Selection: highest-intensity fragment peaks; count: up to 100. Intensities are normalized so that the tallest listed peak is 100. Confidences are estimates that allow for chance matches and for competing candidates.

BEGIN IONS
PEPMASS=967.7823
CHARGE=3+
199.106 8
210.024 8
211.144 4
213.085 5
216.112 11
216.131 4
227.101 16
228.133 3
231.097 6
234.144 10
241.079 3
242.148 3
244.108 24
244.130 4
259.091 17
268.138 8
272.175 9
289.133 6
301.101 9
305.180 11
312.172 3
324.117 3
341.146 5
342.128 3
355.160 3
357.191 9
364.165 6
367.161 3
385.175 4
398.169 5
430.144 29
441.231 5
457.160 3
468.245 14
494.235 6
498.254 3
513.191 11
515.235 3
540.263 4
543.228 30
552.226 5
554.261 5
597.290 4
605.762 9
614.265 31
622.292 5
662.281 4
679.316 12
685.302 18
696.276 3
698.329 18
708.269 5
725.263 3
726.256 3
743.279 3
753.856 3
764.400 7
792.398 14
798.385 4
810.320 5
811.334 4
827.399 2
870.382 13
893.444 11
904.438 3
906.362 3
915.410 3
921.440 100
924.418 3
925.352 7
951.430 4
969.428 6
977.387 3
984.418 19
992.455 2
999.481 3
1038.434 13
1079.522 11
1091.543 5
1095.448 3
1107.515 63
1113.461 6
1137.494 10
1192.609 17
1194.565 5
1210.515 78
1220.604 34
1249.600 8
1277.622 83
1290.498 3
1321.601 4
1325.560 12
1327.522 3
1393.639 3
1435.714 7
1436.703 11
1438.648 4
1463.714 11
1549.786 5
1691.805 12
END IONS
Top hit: [Gln->pyro-Glu]-QRPEQGLEWIGWIDPENGDTEYASK [secure]
Formula: C129H185N33O44
Calculated mass: 2900.3253 Da
Precursor error: -0.1 ppm
Intensity explained: 67%
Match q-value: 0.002
Neutral mass: 2900.325 Da
Residues the ladder does not order: Q1-R2, P3-E4, G18-D19, S24-K25
Assigned peaks: 921.440 b8, 1277.622 b11, 1210.515 y11, 1107.515 b9, 1220.604 b10, 244.108 int GW, 984.418 y9, 698.329 y6, 1192.609 a10, 227.101 int PE, 468.245 y4, 792.398 b7, 870.382 y8, 679.316 b6, 1325.560 y12, 1691.805 b14, 513.191 int PENGD, 893.444 a8, 216.112 int GW-CO, 1079.522 a9, 1463.714 b12, 305.180 y3, 234.144 y2, 605.762 y11(2+), 357.191 int WIG, 268.138 b2, 199.106 int PE-CO, 764.400 a7, 1435.714 a12, 1113.461 y10, 494.235 b4, 231.097 int TE, 213.085 int DP, 341.146 int PEN, 554.261 b9(2+), 622.292 b5, 597.290 y5, 216.131 y2-H2O, 662.281 b6-NH3, 1438.648 y13, 342.128 int DPE, 355.160 int PEQ, 1095.448 y10-H2O, 324.117 int DPE-H2O

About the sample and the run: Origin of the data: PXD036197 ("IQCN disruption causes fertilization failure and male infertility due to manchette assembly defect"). The sample derives from Mus musculus. Recorded for this sample: strain: C57BL/6J; material: testis; time: 8 weeks of age; extract: calmodulin immunoprecipitation eluate. Cleaved with trypsin. MS instrument: Q Exactive HF. Where isotope peaks gave a fragment's charge, it was converted to its singly charged m/z.